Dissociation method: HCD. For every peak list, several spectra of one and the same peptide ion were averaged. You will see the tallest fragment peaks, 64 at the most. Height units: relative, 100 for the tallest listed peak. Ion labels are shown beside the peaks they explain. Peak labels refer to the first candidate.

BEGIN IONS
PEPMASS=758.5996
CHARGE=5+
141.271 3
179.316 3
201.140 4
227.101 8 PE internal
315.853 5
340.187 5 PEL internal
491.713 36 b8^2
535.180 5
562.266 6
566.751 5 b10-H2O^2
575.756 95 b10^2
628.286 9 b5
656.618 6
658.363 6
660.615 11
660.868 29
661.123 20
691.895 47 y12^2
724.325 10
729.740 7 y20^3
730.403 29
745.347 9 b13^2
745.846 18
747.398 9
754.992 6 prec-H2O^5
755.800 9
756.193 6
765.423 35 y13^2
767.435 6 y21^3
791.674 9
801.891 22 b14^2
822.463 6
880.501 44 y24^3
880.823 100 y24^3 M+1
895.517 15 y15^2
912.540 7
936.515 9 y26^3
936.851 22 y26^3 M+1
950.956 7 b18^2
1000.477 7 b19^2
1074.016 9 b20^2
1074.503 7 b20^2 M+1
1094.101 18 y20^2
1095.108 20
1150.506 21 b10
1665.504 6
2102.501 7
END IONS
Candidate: KTHTC(+57.02)PPC(+57.02)PAPELLGGPSVFLFPPKPKDTLMISR
Match confidence: probable, 90%
Close rivals: none
PTMs: carbamidomethylation on C5 and carbamidomethylation on C8 | Molecular formula: C172H274N44O46S3 | Intensity explained: 70% | Bonds covered: 10 of 33 | Residues whose order the peaks leave open: K1-C5, P6-C8, P9-A10, P11-L13, G15-S18, P23-R34